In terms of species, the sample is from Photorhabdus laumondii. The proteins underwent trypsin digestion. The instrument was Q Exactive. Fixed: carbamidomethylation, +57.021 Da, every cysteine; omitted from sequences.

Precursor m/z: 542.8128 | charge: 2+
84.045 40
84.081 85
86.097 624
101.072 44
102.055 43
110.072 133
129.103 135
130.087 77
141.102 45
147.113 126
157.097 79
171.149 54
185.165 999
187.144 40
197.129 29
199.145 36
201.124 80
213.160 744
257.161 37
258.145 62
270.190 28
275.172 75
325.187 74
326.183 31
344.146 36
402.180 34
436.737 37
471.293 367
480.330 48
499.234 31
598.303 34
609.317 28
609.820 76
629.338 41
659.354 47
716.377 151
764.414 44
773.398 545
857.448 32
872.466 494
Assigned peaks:
147.113  y1
275.172  y2
471.293  y4
659.354  y6
716.377  y7
773.398  y8
872.466  y9
436.737  y9^2
213.160  b2
129.103  y1-H2O
130.087  y1-NH3
257.161  y2-H2O
258.145  y2-NH3
185.165  a2
157.097  internal VG
171.149  internal VV-CO
197.129  internal PV
199.145  internal VV
325.187  internal PVQ
84.045  imm Q-NH3
84.081  imm K-NH3
86.097  imm L/I
101.072  imm Q
Peptide: LVVGGGMPVQK
Posterior probability: 99%
Other contenders: none close
Formula: C48H85N13O13S; Calculated mass: 1083.6111 Da; Explained intensity: 86%; Bond coverage: 7 of 10; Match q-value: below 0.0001; Residues whose order the peaks leave open: L1-V2, G6-M7, P8-V9